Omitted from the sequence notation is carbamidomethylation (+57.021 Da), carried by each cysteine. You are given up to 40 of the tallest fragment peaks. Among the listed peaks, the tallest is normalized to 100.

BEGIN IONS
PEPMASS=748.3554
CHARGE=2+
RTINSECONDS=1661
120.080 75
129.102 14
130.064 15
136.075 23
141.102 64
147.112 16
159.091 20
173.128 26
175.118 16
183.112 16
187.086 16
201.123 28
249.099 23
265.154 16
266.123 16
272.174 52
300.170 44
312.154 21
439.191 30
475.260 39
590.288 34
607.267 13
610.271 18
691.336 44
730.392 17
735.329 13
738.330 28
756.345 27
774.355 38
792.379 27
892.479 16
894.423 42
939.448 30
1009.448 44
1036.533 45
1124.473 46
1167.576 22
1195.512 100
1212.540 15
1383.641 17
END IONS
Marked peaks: y1 +K 147.112; y6 735.329; y1-H2O 129.102; a2 201.123; imm. F 120.080; imm. W 159.091
Sequences that fit: {"EVSFQAVGESEWK": "60%"}
Observed mass: 1494.696 Da

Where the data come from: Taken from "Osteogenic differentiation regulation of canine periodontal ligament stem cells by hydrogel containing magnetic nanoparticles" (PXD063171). The sample under study is from Canis lupus lupus. The study tests whether an injectable silk fibroin hydrogel containing magnetic nanohydroxyapatite and/or osteogenic growth peptide promotes osteogenic differentiation of canine periodontal ligament stem cells. Proteomics of cells cultured with the different hydrogel formulations was used to identify the signalling pathways involved. Proteins were cut into peptides with trypsin. Analysis was carried out on Q Exactive.